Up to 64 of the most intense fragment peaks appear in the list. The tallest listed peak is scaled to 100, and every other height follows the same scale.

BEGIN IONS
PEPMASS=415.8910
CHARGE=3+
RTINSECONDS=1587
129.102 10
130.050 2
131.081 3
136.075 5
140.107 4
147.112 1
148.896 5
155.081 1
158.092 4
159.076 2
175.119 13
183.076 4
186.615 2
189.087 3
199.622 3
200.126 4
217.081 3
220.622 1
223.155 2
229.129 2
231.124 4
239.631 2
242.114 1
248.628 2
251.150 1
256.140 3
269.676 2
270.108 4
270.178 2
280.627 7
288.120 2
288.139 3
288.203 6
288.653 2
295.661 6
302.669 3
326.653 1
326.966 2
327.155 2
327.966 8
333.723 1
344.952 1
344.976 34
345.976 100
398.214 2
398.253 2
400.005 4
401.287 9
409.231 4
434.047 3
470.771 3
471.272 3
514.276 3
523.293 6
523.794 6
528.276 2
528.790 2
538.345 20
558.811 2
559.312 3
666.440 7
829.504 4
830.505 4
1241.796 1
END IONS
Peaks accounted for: 175.119 (y1) | 288.203 (y2) | 401.287 (y3) | 538.345 (y4) | 269.676 (y4 2+) | 666.440 (y5) | 333.723 (y5 2+) | 829.504 (y6) | 523.293 (y8 2+) | 558.811 (y9 2+) | 130.050 (b1) | 288.120 (b3) | 158.092 (y1-NH3) | 470.771 (y7-H2O 2+) | 183.076 (b2-H2O) | 270.108 (b3-H2O) | 136.075 (Imm-Y) | 523.794 (y8 2+ iso1) | 559.312 (y9 2+ iso1) | 830.505 (y6 iso1)
Leading candidate: (+42.01)-SASEYKHILR
Match probability: 0.99
Could also be: none found
Calculated monoisotopic mass: 1244.6513 Da
Error: -0.1 ppm
Bond coverage: 9 of 9
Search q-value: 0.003
Order not fixed by the main ion series: none

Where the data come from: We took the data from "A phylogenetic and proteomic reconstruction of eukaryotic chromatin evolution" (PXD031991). Experimental condition: organism: Acanthamoeba castellanii; extract: acid-extracted histones. Protease used: trypsin. MS2 spectra: HCD, acquired on Orbitrap Fusion Lumos.